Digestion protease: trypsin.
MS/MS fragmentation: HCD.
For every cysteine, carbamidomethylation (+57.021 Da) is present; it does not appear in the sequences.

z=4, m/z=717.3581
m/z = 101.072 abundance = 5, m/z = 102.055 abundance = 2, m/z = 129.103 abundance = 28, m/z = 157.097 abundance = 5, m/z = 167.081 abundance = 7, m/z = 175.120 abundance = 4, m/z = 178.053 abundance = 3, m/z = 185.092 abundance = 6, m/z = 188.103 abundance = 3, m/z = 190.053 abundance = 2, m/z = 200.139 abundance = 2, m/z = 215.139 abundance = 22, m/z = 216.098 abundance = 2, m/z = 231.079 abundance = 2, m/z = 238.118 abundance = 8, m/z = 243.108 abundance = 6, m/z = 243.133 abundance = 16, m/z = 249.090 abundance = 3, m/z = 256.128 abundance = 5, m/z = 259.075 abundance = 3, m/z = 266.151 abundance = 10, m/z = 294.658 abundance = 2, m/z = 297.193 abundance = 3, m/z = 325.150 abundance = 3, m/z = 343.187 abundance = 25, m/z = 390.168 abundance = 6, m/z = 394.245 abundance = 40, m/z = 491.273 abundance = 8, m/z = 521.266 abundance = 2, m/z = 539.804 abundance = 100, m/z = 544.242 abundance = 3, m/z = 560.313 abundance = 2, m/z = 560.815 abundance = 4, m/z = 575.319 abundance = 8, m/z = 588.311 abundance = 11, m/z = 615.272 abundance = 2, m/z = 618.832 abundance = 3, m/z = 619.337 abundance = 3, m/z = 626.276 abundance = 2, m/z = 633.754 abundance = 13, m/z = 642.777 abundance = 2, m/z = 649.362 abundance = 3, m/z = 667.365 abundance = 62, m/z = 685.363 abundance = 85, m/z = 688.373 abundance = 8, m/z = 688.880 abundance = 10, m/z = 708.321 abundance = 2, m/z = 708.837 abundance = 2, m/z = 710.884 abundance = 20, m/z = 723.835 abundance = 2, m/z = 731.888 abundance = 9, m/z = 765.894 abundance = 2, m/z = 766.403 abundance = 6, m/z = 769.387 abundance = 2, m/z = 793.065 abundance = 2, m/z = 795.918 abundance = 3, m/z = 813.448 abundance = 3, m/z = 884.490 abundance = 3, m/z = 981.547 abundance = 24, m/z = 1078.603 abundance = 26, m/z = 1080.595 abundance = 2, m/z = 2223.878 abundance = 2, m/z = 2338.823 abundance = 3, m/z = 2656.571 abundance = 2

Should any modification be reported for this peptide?
Yes, it is modified: oxidation on M3.

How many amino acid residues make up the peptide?
Its length is 27 residues.

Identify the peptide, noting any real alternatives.
LEM(ox)TAAKNTNNNQSPSAPPAKPPSTQR
Assignment confidence: near certain, 99%

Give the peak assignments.
m/z 175.120: y_1
m/z 588.311: y_5
m/z 294.658: y_5^2
m/z 685.363: y_6
m/z 343.187: y_6^2
m/z 813.448: y_7
m/z 884.490: y_8
m/z 981.547: y_9
m/z 491.273: y_9^2
m/z 1078.603: y_10
m/z 539.804: y_10^2
m/z 575.319: y_11^2
m/z 618.832: y_12^2
m/z 667.365: y_13^2
m/z 710.884: y_14^2
m/z 243.133: b_2
m/z 390.168: b_3
m/z 723.835: b_13^2
m/z 765.894: y_15-H2O^2
m/z 766.403: y_15-NH3^2
m/z 544.242: b_5-H2O
m/z 615.272: b_6-H2O
m/z 215.139: a_2
m/z 157.097: internal-SP-CO
m/z 167.081: internal-SP-H2O
m/z 185.092: internal-SP
m/z 188.103: internal-NT-CO
m/z 200.139: internal-AK
m/z 216.098: internal-NT
m/z 231.079: internal-M(ox)T-H2O
m/z 238.118: internal-PSA-H2O
m/z 243.108: internal-NQ
m/z 249.090: internal-M(ox)T
m/z 256.128: internal-PSA
m/z 266.151: internal-APP
m/z 297.193: internal-PAK
m/z 394.245: internal-PPAK
m/z 101.072: immonium Q
m/z 102.055: immonium E
m/z 619.337: y_12^2 13C

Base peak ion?
m/z 539.804 represents y_10^2, namely the last 10 residues (PPAKPPSTQR), charge 2+.